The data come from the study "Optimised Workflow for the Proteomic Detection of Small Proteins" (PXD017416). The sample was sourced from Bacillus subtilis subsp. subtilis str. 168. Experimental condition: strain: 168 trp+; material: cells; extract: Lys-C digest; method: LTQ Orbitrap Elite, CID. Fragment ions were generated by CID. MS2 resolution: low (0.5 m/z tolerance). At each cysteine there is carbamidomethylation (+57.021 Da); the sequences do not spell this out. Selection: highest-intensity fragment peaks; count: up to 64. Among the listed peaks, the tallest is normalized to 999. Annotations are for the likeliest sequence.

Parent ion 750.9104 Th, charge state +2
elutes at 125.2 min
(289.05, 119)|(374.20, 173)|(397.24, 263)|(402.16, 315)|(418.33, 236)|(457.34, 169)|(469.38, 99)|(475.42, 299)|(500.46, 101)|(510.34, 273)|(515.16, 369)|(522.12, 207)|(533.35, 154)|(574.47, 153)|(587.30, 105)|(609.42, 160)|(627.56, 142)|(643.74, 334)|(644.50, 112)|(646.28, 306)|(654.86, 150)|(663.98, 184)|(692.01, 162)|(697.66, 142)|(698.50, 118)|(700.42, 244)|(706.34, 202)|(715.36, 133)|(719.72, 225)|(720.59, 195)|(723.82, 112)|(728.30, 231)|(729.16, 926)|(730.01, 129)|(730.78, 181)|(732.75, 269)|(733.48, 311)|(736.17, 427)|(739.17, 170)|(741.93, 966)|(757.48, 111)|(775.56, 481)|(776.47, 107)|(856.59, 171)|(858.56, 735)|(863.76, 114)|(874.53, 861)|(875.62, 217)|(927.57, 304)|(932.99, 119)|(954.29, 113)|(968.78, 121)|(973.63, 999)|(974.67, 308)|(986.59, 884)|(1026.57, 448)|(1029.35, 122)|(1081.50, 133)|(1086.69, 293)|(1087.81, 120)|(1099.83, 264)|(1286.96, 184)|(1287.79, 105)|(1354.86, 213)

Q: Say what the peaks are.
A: {"418.33": "y4", "475.42": "y5 +G", "574.47": "y6 +V", "858.56": "y9 +GNL", "986.59": "y10 +Q", "1099.83": "y11 +I", "663.98": "y13++ +NI", "289.05": "b2 +[Carbamyl]-MN", "402.16": "b3 +I", "700.42": "b6 +IQG", "927.57": "b8 +NL", "1026.57": "b9 +V", "1354.86": "b13", "457.34": "y5-H2O", "374.20": "a3", "741.93": "precursor-H2O++"}

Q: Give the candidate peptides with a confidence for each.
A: [Carbamyl]-MNIIQGNLVGTGLK
ID confidence: 90%
Competing matches: nothing close

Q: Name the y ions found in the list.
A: y4, y5, y6, y9, y10, y11 and y13.

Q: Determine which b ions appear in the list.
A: b2, b3, b6, b8, b9 and b13.